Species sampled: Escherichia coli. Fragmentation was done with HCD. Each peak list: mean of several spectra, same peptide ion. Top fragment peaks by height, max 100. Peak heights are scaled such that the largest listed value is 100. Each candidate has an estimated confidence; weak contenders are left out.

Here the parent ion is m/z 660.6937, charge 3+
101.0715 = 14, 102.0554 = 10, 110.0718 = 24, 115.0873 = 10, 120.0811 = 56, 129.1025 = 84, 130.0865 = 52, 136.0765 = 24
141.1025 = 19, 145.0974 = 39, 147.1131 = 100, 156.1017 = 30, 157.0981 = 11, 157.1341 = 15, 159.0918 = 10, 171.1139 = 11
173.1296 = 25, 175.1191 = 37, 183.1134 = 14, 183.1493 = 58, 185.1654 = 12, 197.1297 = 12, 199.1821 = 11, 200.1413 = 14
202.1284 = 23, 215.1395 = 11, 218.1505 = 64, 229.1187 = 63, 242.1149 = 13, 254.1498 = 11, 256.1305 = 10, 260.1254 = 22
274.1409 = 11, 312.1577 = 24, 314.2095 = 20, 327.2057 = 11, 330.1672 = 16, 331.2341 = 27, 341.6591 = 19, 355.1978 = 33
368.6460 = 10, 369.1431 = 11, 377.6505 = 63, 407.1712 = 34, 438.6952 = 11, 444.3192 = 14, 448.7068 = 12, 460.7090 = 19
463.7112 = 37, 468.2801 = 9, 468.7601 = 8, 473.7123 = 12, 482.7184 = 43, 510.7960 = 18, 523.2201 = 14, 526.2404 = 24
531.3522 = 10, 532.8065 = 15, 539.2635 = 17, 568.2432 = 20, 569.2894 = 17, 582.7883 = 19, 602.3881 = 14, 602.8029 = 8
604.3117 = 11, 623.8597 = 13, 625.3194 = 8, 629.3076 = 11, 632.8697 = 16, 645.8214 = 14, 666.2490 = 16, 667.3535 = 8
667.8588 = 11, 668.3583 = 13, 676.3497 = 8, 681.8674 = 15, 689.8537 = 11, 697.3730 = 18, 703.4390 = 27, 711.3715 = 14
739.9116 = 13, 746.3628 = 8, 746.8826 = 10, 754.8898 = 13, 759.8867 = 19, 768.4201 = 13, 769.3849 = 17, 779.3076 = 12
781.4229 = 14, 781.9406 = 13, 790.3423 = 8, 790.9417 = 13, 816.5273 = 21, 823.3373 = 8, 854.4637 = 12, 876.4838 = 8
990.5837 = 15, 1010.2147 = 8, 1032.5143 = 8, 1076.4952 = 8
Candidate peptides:
* DITATVDSIPLITASILAK and a potassium ion in place of a proton (+37.956 Da), position not fixed by the fragments, 0.99
From protein: Thymidine phosphorylase (deoA, P07650); Location: 172-190
Peak identities:
- y1, 147.1131
- y2, 218.1505
- y3, 331.2341
- y4, 444.3192
- y5, 531.3522
- y6, 602.3881
- y7, 703.4390
- y8, 816.5273
- y14^2+, 739.9116
- y17^2+, 876.4838
- b2, 229.1187
- b3, 330.1672
- y1-18, 129.1025
- y1-17, 130.0865
- y2-18, 200.1413
- y3-17, 314.2095
- y13-17^2+, 681.8674
- b3-18, 312.1577
- int(TAS-18), 242.1149
- int(TAT-18), 256.1305
- int(TAS), 260.1254
- int(TAT), 274.1409